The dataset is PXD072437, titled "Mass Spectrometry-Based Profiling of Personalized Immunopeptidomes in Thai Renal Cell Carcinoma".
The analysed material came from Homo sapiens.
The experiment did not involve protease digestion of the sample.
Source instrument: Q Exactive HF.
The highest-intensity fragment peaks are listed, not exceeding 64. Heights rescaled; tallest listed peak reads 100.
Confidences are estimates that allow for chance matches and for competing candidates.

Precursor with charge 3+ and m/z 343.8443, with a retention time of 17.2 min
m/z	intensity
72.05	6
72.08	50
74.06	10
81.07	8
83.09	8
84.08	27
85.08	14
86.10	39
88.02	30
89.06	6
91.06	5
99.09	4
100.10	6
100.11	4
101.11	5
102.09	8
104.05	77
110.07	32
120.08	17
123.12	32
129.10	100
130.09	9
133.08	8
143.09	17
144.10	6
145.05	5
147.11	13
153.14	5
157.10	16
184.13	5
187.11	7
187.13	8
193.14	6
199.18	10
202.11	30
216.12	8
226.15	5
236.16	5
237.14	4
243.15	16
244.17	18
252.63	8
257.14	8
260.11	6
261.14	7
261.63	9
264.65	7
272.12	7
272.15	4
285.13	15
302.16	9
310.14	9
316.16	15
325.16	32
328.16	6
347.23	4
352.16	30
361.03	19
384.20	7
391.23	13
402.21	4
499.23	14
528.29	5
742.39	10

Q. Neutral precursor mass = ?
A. The calculation (m/z − 1.00728) × 3 returns 1028.511 Da.

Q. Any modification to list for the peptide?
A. No.

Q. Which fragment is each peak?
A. V immonium at 72.08 | y1²⁺ at 74.06 | K-NH3 immonium at 84.08 | K immonium at 101.11 | M immonium at 104.05 | H immonium at 110.07 | F immonium at 120.08 | y1-H2O at 129.10 | y1-NH3 at 130.09 | y1 at 147.11 | y2-H2O at 226.15 | y2 at 244.17 | y4²⁺ at 264.65 | GVD internal at 272.12 | DVH internal at 352.16 | VHF internal at 384.20 | y3 at 391.23 | DVHF internal at 499.23 | y4 at 528.29 | y6 at 742.39

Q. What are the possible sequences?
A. MGVDVHFPK
ID confidence: 0.99

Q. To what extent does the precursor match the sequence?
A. Theoretical m/z = 343.8444, thus error = -0.3 ppm.

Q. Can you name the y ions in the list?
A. y1, y2, y3, y4 and y6.

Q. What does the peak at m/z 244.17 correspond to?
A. The ion y2 gives the peak at m/z 244.17; it corresponds to the last 2 residues (PK), charge 1+.